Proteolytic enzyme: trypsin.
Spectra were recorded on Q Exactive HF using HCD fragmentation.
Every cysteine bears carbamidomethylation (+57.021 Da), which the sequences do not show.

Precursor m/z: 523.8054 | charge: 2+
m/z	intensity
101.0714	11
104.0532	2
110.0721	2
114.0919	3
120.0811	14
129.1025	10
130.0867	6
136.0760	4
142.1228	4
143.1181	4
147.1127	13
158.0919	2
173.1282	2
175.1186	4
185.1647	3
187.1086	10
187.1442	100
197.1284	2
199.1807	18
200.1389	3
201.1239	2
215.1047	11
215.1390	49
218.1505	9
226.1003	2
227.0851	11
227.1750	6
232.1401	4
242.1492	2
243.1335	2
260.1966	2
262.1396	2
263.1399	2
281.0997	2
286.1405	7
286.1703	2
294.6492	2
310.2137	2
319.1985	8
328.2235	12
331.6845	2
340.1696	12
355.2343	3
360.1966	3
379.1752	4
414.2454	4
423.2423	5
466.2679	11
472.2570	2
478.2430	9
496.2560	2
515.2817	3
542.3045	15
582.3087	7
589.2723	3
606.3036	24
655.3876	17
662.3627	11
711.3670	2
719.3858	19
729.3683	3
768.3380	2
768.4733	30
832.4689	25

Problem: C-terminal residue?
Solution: Arginine, symbol R.

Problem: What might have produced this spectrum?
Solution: TILIQVM[Oxidation]GR
Estimated probability: 0.99

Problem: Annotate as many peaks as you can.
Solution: Imm-Q (101.0714); Imm-M (104.0532); y1-NH3 (158.0919); y1 (175.1186); a2 (187.1442); b2-H2O (197.1284); int(IL-CO) (199.1807); b2 (215.1390); int(IL) (227.1750); y2 (232.1401); int(IQ) (242.1492); b3-H2O (310.2137); b3 (328.2235); int(LIQ) (355.2343); y6^2+ (360.1966); y3 (379.1752); y4-CH4SO (414.2454); y4 (478.2430); y5-CH4SO (542.3045); y5-NH3 (589.2723); y5 (606.3036); y6-CH4SO (655.3876); y6 (719.3858); y7-CH4SO (768.4733); y7 (832.4689)

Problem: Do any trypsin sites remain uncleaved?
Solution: Missed sites: 0.

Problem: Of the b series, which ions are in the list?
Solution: b2 and b3.

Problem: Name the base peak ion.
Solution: That's a2 at m/z 187.1442, in other words the first 2 residues (TI), charge 1+, minus CO.

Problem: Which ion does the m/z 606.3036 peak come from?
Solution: The signal at m/z 606.3036 corresponds to y5, namely the last 5 residues (QVMGR), charge 1+.